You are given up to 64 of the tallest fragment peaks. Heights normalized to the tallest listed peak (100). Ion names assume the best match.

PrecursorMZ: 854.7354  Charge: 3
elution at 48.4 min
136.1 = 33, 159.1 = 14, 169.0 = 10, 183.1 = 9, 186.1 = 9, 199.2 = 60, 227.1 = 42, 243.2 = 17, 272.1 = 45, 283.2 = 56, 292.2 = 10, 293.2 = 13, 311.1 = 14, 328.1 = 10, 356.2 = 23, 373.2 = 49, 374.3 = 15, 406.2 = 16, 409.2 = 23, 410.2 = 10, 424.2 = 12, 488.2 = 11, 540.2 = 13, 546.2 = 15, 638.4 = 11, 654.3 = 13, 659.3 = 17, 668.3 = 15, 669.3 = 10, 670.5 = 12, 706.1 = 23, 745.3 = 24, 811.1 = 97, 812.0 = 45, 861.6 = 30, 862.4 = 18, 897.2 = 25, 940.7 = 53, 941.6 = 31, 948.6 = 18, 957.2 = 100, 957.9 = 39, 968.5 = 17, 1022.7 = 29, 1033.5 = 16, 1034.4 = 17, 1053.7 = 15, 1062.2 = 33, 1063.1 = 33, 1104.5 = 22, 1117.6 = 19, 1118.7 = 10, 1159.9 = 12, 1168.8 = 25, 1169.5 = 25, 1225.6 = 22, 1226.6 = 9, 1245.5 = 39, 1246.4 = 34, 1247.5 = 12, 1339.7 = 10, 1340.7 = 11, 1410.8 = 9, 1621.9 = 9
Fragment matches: [(373.2, "y_3 +PEK"), (488.2, "y_4 +D"), (409.2, "y_7²⁺ +EAE"), (1245.5, "y_11"), (957.2, "y_17²⁺"), (638.4, "y_17³⁺"), (1022.7, "y_18²⁺ +M"), (1168.8, "y_20²⁺ +EY"), (227.1, "b_2 +IL"), (356.2, "b_3 +E"), (659.3, "b_11²⁺"), (199.2, "a_2"), (328.1, "a_3"), (1033.5, "y_9 or a_9"), (136.1, "imm. Y"), (374.3, "y_3+i"), (1246.4, "y_11+i")]
Proposed sequence: ILEYMPVTNQKPDTDEAEDPEK
Probability: 0.90
Calculated monoisotopic mass: 2561.1843 Da
Mass error: +0.0 ppm
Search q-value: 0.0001
Neutral mass: 2561.184 Da

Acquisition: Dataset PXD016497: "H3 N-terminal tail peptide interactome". The origin of the sample is Xenopus laevis. Sample conditions: material: egg extract; extract: biotinylated H3.3 N-terminal tail peptide pull-down, streptavidin beads. Protease for the digest: trypsin. Measured on Orbitrap Fusion (HCD). Fragment tolerance: 0.5 m/z.